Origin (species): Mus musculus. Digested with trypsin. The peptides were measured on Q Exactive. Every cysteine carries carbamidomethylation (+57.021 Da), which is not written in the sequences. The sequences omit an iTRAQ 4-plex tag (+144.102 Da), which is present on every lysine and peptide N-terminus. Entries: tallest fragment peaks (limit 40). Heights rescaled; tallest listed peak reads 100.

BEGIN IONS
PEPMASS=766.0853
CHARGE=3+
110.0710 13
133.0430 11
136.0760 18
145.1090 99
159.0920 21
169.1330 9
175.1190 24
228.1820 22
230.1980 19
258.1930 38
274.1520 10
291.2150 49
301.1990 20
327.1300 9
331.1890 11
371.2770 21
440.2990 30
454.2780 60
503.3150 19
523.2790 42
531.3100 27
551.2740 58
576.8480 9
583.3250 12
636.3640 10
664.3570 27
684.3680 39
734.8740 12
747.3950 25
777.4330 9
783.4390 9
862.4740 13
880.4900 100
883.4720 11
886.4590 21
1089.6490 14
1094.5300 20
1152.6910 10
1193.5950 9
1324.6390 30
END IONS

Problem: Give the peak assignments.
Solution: 880.4900 y6, 145.1090 intact tag, 454.2780 y2, 291.2150 y1, 684.3680 y4, 258.1930 b1, 531.3100 b3, 886.4590 PDNTWK internal, 371.2770 b2, 159.0920 Imm-W, 230.1980 a1, 503.3150 a3, 136.0760 Imm-Y, 862.4740 y6-H2O, 583.3250 y3, 133.0430 Imm-C(cam), 883.4720 y12++, 1152.6910 y7, 327.1300 PDN internal, 777.4330 y10++, 783.4390 y5, 576.8480 y7++

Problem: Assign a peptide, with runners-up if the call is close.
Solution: LLCPDNTWKPVTEYK (very strong)

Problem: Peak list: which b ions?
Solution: b1, b2 and b3.

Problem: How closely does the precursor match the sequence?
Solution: theoretical_mz=766.0839; error=+1.8 ppm.

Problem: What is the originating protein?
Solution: Lactotransferrin (Ltf, P08071), residues 247 to 261.

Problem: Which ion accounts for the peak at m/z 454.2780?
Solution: The peak at m/z 454.2780 comes from y2, that is, the last 2 residues (YK), charge 1+.